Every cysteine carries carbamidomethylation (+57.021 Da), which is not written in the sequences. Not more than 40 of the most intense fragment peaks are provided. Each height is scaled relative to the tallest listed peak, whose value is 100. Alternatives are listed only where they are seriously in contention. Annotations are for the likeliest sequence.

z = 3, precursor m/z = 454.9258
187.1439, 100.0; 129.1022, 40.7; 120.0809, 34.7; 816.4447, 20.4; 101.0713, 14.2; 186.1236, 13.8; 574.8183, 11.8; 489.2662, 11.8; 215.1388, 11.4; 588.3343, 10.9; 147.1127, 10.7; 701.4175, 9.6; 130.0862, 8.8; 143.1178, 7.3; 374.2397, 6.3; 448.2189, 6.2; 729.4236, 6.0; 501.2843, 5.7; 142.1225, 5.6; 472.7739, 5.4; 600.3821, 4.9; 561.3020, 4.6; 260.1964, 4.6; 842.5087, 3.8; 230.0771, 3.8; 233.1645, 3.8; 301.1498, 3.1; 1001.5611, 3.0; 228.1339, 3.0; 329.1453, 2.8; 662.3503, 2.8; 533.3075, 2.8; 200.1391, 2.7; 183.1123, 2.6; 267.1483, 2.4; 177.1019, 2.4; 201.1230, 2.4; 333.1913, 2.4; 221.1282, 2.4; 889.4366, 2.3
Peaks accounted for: {"147.11": "y1", "260.20": "y2", "374.24": "y3", "489.27": "y4", "588.33": "y5", "701.42": "y6", "816.44": "y7", "472.77": "y8++", "1001.56": "y9", "501.28": "y9++", "574.82": "y10++", "215.14": "b2", "662.35": "b6", "129.10": "y1-H2O", "130.09": "y1-NH3", "187.14": "a2", "186.12": "internal GK", "200.14": "internal NL-CO", "228.13": "internal NL", "230.08": "internal DN", "301.15": "internal GKD", "329.15": "internal VDN", "333.19": "internal FGK", "448.22": "internal FGKD", "120.08": "immonium F"}
Top hit: TLFGKDLVDNLK
Estimated confidence: very strong
PTMs: none; Formula: C62H103N15O19; Precursor error: +0.1 ppm; Explained intensity: 83%; Backbone bonds with an ion: 10 of 11; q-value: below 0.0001; From protein: Annexin (anxa5b, A0A8C4I3K7); Position in protein: 59-70; Organism: Dicentrarchus labrax; Neutral mass: 1361.756 Da

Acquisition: The sample under study is from Dicentrarchus labrax. Sample details: material: liver; time: 85 days of feeding. Protease used: trypsin. MS instrument: Q Exactive.